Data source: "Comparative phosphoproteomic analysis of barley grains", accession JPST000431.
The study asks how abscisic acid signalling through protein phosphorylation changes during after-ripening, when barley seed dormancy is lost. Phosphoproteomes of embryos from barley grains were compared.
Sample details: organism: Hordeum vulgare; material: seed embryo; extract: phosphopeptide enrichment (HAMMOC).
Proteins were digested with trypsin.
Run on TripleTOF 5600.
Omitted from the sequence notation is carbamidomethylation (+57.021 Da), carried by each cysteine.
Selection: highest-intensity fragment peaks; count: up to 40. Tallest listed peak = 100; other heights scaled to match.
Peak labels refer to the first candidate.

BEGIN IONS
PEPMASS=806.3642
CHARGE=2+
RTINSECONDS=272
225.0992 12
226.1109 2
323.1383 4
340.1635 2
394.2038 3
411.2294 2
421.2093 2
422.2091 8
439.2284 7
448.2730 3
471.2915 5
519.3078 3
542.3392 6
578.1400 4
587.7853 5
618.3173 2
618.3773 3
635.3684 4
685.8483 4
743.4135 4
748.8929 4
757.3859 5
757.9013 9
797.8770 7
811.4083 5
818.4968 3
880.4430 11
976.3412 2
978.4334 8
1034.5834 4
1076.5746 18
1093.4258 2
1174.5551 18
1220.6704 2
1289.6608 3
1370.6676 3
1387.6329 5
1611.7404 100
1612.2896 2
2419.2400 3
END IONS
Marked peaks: 448.2730 [y4]; 519.3078 [y5]; 618.3773 [y6]; 818.4968 [y8]; 1034.5834 [y10]; 1387.6329 [y13]; 225.0992 [b2]; 1093.4258 [b10]; 1289.6608 [y13-H3PO4]; 976.3412 [b9-H2O]; 757.3859 [precursor-H3PO4^2]
Top candidate: SHS(ph)GESESIVASTLK
Est. probability: 70%
Alternatives: SHSGES(ph)ESIVASTLK (20%)
Neutral mass: 1610.714 Da